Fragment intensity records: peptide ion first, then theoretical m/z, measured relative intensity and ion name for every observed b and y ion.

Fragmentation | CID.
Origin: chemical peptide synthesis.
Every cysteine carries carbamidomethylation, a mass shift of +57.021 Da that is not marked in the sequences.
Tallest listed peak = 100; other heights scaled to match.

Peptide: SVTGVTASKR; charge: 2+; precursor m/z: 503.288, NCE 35
175.119 = 18.7 <y1>
187.108 = 13.5 <b2>
281.669 = 3.4 <y5++>
288.155 = 6.6 <b3>
303.214 = 7.5 <y2>
331.203 = 3.5 <y6++>
345.177 = 4.8 <b4>
359.714 = 7.5 <y7++>
390.246 = 18.0 <y3>
410.238 = 100.0 <y8++>
416.232 = 8.6 <b9++>
444.245 = 8.7 <b5>
459.772 = 7.9 <y9++>
461.283 = 14.5 <y4>
545.293 = 3.9 <b6>
562.331 = 41.4 <y5>
616.330 = 3.8 <b7>
661.399 = 6.5 <y6>
703.362 = 2.8 <b8>
718.421 = 17.2 <y7>
819.468 = 27.6 <y8>
831.457 = 5.6 <b9>

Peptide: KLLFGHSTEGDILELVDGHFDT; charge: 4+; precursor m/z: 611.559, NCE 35
178.139 = 0.1 <b3++>
235.092 = 0.6 <y2>
242.186 = 0.4 <b2>
280.184 = 1.0 <b5++>
288.624 = 0.1 <y5++>
295.504 = 0.1 <b8+++>
338.519 = 0.3 <b9+++>
346.138 = 0.4 <y6++>
348.713 = 1.9 <b6++>
355.270 = 0.4 <b3>
357.526 = 0.2 <b10+++>
382.161 = 0.7 <y3>
392.229 = 0.5 <b7++>
395.672 = 2.5 <y7++>
395.868 = 2.5 <b11+++>
433.563 = 0.1 <b12+++>
502.339 = 1.0 <b4>
516.735 = 2.9 <y9++>
519.220 = 0.6 <y4>
535.785 = 0.3 <b10++>
559.360 = 4.7 <b5>
573.277 = 2.9 <y10++>
576.241 = 9.1 <y5>
593.299 = 6.1 <b11++>
623.332 = 6.2 <b17+++>
642.339 = 3.2 <b18+++>
649.841 = 30.2 <b12++>
687.333 = 0.4 <y12++>
691.268 = 25.0 <y6>
696.419 = 1.0 <b6>
706.383 = 24.1 <b13++>
715.844 = 0.3 <y13++>
734.683 = 0.4 <y20+++>
770.904 = 100.0 <b14++>
772.378 = 45.7 <y21+++>
780.365 = 0.2 <y14++>
783.451 = 0.3 <b7>
790.337 = 12.8 <y7>
827.446 = 49.2 <b15++>
830.889 = 0.3 <y15++>
874.405 = 0.3 <y16++>
876.980 = 1.6 <b16++>
884.499 = 0.2 <b8>
903.421 = 2.8 <y8>
934.494 = 2.5 <b17++>
963.004 = 0.6 <b18++>
971.445 = 0.6 <y18++>
1013.541 = 0.2 <b9>
1031.534 = 1.2 <b19++>
1032.463 = 1.5 <y9>
1070.563 = 0.1 <b10>
1101.521 = 0.1 <y20++>
1145.547 = 0.1 <y10>
1185.590 = 0.3 <b11>
1298.674 = 0.3 <b12>
1411.758 = 0.1 <b13>
1540.801 = 0.1 <b14>

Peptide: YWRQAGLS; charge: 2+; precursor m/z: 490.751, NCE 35
219.134 = 7.4 <y2>
276.155 = 3.1 <y3>
316.180 = 0.1 <y6++>
347.193 = 2.8 <y4>
350.150 = 19.8 <b2>
353.177 = 6.7 <b5++>
381.688 = 5.4 <b6++>
409.219 = 3.3 <y7++>
438.230 = 100.0 <b7++>
475.251 = 7.3 <y5>
506.251 = 7.8 <b3>
631.352 = 46.8 <y6>
634.310 = 8.4 <b4>
705.347 = 19.9 <b5>
762.368 = 15.4 <b6>
817.432 = 4.2 <y7>
875.452 = 13.6 <b7>

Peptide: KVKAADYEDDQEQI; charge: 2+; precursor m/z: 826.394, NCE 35
228.171 = 0.1 <b2>
260.160 = 2.8 <y2>
356.266 = 4.7 <b3>
389.203 = 2.2 <y3>
427.303 = 2.9 <b4>
453.240 = 1.0 <b8++>
498.340 = 5.3 <b5>
510.753 = 0.4 <b9++>
517.262 = 4.9 <y4>
568.267 = 4.1 <b10++>
613.367 = 34.4 <b6>
632.289 = 9.0 <y5>
632.296 = 9.0 <b11++>
696.818 = 14.1 <b12++>
712.812 = 1.3 <y12++>
747.316 = 10.7 <y6>
760.847 = 100.0 <b13++>
762.347 = 7.1 <y13++>
776.430 = 15.0 <b7>
876.358 = 4.0 <y7>
905.473 = 19.1 <b8>
1020.500 = 30.8 <b9>
1039.422 = 21.1 <y8>
1135.527 = 44.0 <b10>
1154.448 = 3.3 <y9>
1225.485 = 2.5 <y10>
1263.585 = 14.8 <b11>
1296.523 = 4.5 <y11>
1392.628 = 30.0 <b12>
1424.618 = 6.0 <y12>
1520.686 = 0.4 <b13>
1523.686 = 2.4 <y13>

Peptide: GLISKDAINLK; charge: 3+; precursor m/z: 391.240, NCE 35
147.113 = 0.1 <y1>
171.113 = 7.6 <b2>
244.166 = 0.3 <y4++>
250.166 = 0.2 <b5++>
260.197 = 0.1 <y2>
279.684 = 0.4 <y5++>
284.197 = 1.9 <b3>
307.679 = 0.1 <b6++>
337.198 = 0.4 <y6++>
343.198 = 0.9 <b7++>
371.229 = 0.4 <b4>
374.240 = 1.4 <y3>
399.740 = 0.4 <b8++>
401.245 = 0.8 <y7++>
444.761 = 11.9 <y8++>
456.761 = 0.2 <b9++>
487.324 = 1.5 <y4>
499.324 = 0.2 <b5>
501.303 = 100.0 <y9++>
513.303 = 0.1 <b10++>
558.361 = 0.5 <y5>
614.351 = 0.2 <b6>
673.388 = 0.4 <y6>
685.388 = 0.5 <b7>
798.472 = 0.1 <b8>
801.483 = 0.1 <y7>
888.515 = 0.1 <y8>
912.515 = 0.1 <b9>

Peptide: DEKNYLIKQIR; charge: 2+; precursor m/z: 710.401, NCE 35
245.077 = 1.8 <b2>
288.203 = 6.6 <y2>
329.224 = 0.5 <y5++>
373.172 = 4.1 <b3>
382.185 = 1.1 <b6++>
416.262 = 19.2 <y3>
467.298 = 5.6 <y7++>
487.215 = 10.8 <b4>
524.319 = 20.0 <y8++>
544.357 = 47.3 <y4>
566.803 = 1.7 <b9++>
588.367 = 46.9 <y9++>
623.346 = 4.1 <b10++>
650.278 = 15.1 <b5>
652.888 = 100.0 <y10++>
657.441 = 52.9 <y5>
763.362 = 9.9 <b6>
770.525 = 50.0 <y6>
876.446 = 13.3 <b7>
933.588 = 46.1 <y7>
1004.541 = 6.4 <b8>
1047.631 = 46.9 <y8>
1132.600 = 3.7 <b9>
1175.726 = 2.2 <y9>
1245.684 = 8.3 <b10>

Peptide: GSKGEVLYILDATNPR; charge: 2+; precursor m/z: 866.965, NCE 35
272.172 = 4.8 <y2>
273.156 = 0.4 <b3>
330.177 = 1.1 <b4>
386.215 = 5.7 <y3>
450.251 = 0.6 <y8++>
459.220 = 5.1 <b5>
474.263 = 0.8 <b9++>
487.262 = 4.4 <y4>
558.288 = 37.8 <b6>
558.299 = 37.8 <y5>
588.319 = 1.0 <b11++>
588.325 = 1.0 <y10++>
637.859 = 3.0 <y11++>
671.372 = 20.3 <b7>
673.326 = 27.0 <y6>
674.361 = 2.9 <b13++>
702.380 = 3.1 <y12++>
731.383 = 3.2 <b14++>
779.909 = 3.3 <b15++>
786.410 = 34.1 <y7>
794.938 = 16.1 <y14++>
834.436 = 100.0 <b8>
838.454 = 15.1 <y15++>
899.495 = 32.4 <y8>
947.520 = 25.9 <b9>
1060.604 = 16.7 <b10>
1062.558 = 54.3 <y9>
1175.631 = 64.1 <b11>
1175.642 = 64.1 <y10>
1246.668 = 4.8 <b12>
1274.710 = 16.5 <y11>
1347.715 = 8.1 <b13>
1403.753 = 4.9 <y12>
1460.774 = 13.7 <y13>
1461.758 = 13.9 <b14>
1558.811 = 1.2 <b15>

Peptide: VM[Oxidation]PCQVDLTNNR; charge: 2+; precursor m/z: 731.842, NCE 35
247.111 = 4.8 <b2>
289.162 = 0.3 <y2>
344.164 = 0.5 <b3>
403.205 = 1.6 <y3>
416.220 = 0.1 <y7++>
480.249 = 0.2 <y8++>
504.194 = 3.8 <b4>
504.252 = 3.8 <y4>
560.264 = 0.7 <y9++>
608.791 = 100.0 <y10++>
617.337 = 6.2 <y5>
632.253 = 1.3 <b5>
682.308 = 2.8 <y11++>
831.432 = 2.5 <y7>
846.348 = 1.4 <b7>
959.432 = 4.4 <b8>
959.490 = 4.4 <y8>
1060.480 = 0.9 <b9>
1119.521 = 0.3 <y9>
1174.523 = 0.3 <b10>
1216.574 = 40.8 <y10>
1288.566 = 0.6 <b11>

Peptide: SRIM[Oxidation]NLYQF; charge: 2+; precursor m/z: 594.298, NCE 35
166.086 = 0.1 <y1>
244.140 = 2.5 <b2>
294.145 = 17.4 <y2>
309.655 = 0.3 <b5++>
357.224 = 1.5 <b3>
366.197 = 4.1 <b6++>
447.729 = 28.6 <b7++>
457.208 = 17.5 <y3>
504.260 = 6.7 <b4>
511.758 = 100.0 <b8++>
570.292 = 3.2 <y4>
618.303 = 5.5 <b5>
684.335 = 4.1 <y5>
731.387 = 47.3 <b6>
831.371 = 1.1 <y6>
894.450 = 53.2 <b7>
944.455 = 3.0 <y7>
1022.509 = 15.5 <b8>
1100.556 = 0.1 <y8>

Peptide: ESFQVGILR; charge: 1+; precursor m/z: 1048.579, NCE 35
364.150 = 0.4 <b3>
401.287 = 1.5 <y3>
458.309 = 5.1 <y4>
492.209 = 3.9 <b4>
557.377 = 8.6 <y5>
591.277 = 3.3 <b5>
648.299 = 5.8 <b6>
685.436 = 5.4 <y6>
761.383 = 8.0 <b7>
832.504 = 7.2 <y7>
874.467 = 3.8 <b8>
919.536 = 100.0 <y8>

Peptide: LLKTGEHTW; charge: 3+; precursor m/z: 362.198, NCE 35
178.139 = 0.1 <b3++>
205.097 = 5.0 <y1>
222.106 = 0.4 <y3++>
227.175 = 9.9 <b2>
228.663 = 1.7 <b4++>
257.173 = 0.2 <b5++>
306.145 = 10.9 <y2>
315.138 = 1.2 <y5++>
321.695 = 0.2 <b6++>
390.224 = 9.8 <b7++>
429.709 = 75.9 <y7++>
440.748 = 12.4 <b8++>
443.204 = 0.9 <y3>
456.318 = 1.0 <b4>
486.251 = 100.0 <y8++>
513.340 = 0.4 <b5>
572.246 = 0.3 <y4>
629.268 = 0.9 <y5>
642.382 = 0.3 <b6>
730.315 = 4.8 <y6>
779.441 = 0.1 <b7>
858.410 = 0.1 <y7>

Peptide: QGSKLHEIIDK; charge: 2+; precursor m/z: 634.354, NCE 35
262.140 = 40.0 <y2>
375.224 = 18.5 <y3>
390.704 = 1.6 <b7++>
401.214 = 6.9 <b4>
434.250 = 10.1 <y7++>
447.246 = 1.1 <b8++>
488.308 = 19.8 <y4>
498.298 = 17.3 <y8++>
503.788 = 24.4 <b9++>
514.298 = 9.9 <b5>
561.301 = 38.4 <b10++>
570.325 = 28.3 <y10++>
617.350 = 100.0 <y5>
651.357 = 13.0 <b6>
754.409 = 22.1 <y6>
780.400 = 10.9 <b7>
867.493 = 35.0 <y7>
893.484 = 3.3 <b8>
995.588 = 7.3 <y8>
1006.568 = 24.0 <b9>
1082.620 = 3.7 <y9>
1121.595 = 17.8 <b10>
1139.642 = 14.4 <y10>

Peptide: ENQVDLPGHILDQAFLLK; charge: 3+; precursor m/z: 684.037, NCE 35
244.093 = 2.0 <b2>
260.197 = 2.4 <y2>
296.197 = 2.0 <y5++>
360.226 = 1.3 <y6++>
372.151 = 3.9 <b3>
373.281 = 6.6 <y3>
471.220 = 3.4 <b4>
474.282 = 3.9 <y8++>
520.349 = 6.9 <y4>
552.278 = 5.4 <b10++>
586.247 = 5.7 <b5>
591.386 = 9.3 <y5>
599.353 = 19.2 <y10++>
627.864 = 22.6 <y11++>
666.333 = 100.0 <b12++>
676.390 = 47.4 <y12++>
699.331 = 2.7 <b6>
719.445 = 4.7 <y6>
730.362 = 8.3 <b13++>
732.932 = 20.4 <y13++>
765.881 = 4.2 <b14++>
790.446 = 95.0 <y14++>
796.384 = 4.4 <b7>
834.472 = 10.7 <y7>
839.980 = 41.1 <y15++>
853.405 = 1.9 <b8>
895.957 = 6.8 <b16++>
904.009 = 19.2 <y16++>
947.556 = 4.9 <y8>
952.499 = 2.7 <b17++>
990.464 = 1.9 <b9>
1060.640 = 1.1 <y9>
1103.548 = 0.6 <b10>
1197.699 = 1.6 <y10>
1216.632 = 0.4 <b11>
1254.720 = 0.7 <y11>
1351.773 = 0.1 <y12>